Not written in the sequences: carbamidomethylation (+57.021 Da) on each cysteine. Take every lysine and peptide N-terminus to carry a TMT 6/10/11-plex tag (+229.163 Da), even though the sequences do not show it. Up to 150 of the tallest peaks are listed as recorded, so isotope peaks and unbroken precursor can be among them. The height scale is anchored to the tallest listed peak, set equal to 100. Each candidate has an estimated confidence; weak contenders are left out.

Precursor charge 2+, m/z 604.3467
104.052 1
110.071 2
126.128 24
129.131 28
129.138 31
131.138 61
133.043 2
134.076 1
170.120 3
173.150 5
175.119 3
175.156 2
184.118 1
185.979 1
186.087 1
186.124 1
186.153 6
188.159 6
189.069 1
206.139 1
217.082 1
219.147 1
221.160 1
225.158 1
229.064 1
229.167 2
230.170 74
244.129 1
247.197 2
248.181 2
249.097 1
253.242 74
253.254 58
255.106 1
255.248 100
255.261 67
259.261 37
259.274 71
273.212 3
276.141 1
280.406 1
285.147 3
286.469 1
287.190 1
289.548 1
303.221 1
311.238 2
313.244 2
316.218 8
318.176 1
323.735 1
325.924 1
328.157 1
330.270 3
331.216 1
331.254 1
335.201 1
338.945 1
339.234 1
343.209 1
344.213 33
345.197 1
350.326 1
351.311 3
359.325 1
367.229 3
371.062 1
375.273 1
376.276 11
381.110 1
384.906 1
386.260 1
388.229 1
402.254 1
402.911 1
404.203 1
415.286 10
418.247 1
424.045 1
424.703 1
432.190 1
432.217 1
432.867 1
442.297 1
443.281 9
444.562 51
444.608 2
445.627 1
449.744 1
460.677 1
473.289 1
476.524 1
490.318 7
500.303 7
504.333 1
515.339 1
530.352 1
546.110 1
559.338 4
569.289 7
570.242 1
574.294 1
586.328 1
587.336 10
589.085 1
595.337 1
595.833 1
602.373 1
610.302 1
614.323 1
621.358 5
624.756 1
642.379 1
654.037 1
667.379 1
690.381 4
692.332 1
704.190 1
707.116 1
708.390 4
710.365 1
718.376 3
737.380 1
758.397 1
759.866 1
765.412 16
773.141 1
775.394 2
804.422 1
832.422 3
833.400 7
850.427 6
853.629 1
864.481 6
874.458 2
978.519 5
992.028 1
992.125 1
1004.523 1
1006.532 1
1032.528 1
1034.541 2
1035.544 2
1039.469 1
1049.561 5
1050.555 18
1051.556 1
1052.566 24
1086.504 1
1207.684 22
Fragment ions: y1 (376.276), y2 (490.318), y3 (621.358), y4 (708.390), y5 (765.412), y6 (864.481), b1 (344.213), b2 (443.281), b3 (500.303), b4 (587.336), b5 (718.376), b6 (832.422), y2-NH3 (473.289), y4-H2O (690.381), a1 (316.218), a2 (415.286), a4 (559.338), a6 (804.422), p-H2O 2+ (595.337), p-NH3 2+ (595.833), p (1207.684), M immonium (104.052), whole tag (230.170), reporter (126.128), reporter (129.131), reporter (129.138), reporter (131.138)
Hits:
* NVGSMNK - almost certain
Modifications: only the fixed ones
Elemental formula: C45[13C]8H92N12[15N]2O15S
Precursor error: -0.7 ppm
Intensity explained: 37%
Backbone bonds with an ion: 6 of 6
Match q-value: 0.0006
Source protein: Iron-sulfur cluster assembly enzyme ISCU (MGAL_10B042676, A0A8B6FDW2)
Protein's organism: Mytilus galloprovincialis
Observed mass: 1206.679 Da

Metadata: The sample derives from Mytilus galloprovincialis. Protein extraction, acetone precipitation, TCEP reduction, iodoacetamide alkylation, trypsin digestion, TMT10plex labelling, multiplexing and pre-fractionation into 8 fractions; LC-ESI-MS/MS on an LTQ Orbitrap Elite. The sample: material: oocytes; multiplexed conditions: seawater control, DMSO 1.5 M, ethylene glycol 1.5 M, each cryoprotectant with flash freezing or monitored slow freezing; fraction: 5. Proteins were proteolysed with trypsin. These spectra were measured on LTQ Orbitrap Elite.